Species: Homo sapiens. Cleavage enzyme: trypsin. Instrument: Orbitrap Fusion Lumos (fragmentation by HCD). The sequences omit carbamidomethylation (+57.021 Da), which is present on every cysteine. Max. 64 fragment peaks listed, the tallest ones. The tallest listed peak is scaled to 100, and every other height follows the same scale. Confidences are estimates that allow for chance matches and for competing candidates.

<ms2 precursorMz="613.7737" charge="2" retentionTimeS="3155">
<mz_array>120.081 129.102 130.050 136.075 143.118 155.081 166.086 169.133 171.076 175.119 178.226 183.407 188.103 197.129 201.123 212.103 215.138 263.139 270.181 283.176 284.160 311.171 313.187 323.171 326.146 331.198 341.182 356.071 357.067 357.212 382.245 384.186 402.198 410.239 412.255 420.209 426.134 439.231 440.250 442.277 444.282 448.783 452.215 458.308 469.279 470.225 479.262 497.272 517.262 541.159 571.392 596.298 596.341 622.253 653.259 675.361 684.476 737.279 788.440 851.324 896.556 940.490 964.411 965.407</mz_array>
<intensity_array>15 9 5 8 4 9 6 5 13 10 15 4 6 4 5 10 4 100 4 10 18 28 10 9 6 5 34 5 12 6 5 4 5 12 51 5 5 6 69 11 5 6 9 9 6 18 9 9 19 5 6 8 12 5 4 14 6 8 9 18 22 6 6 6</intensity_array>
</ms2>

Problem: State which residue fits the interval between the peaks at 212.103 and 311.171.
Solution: The gap comes to 99.068. The residue that fits is valine (V), residue mass 99.068.

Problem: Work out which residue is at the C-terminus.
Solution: Phenylalanine, written F.

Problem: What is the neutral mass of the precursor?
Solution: M = (m/z − 1.00728) × 2 = 1225.533 Da.

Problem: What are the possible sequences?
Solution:
1. NPVDYM(+15.99)DLPF (0.98)

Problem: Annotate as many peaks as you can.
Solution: 120.081 [F immonium] | 136.075 [Y immonium] | 166.086 [y1] | 212.103 [b2] | 263.139 [y2] | 283.176 [a3] | 311.171 [b3] | 426.134 [int. DYM(+15.99)] | 541.159 [int. DYM(+15.99)D] | 622.253 [int. PVDYM(+15.99)] | 737.279 [int. PVDYM(+15.99)D] | 851.324 [b7] | 964.411 [b8] | 965.407 [b8 13C]

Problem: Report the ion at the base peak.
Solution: The peak at m/z 263.139 is the ion y2, which here means the last 2 residues (PF), charge 1+.

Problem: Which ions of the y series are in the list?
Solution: y1 and y2.

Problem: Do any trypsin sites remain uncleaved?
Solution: No, none.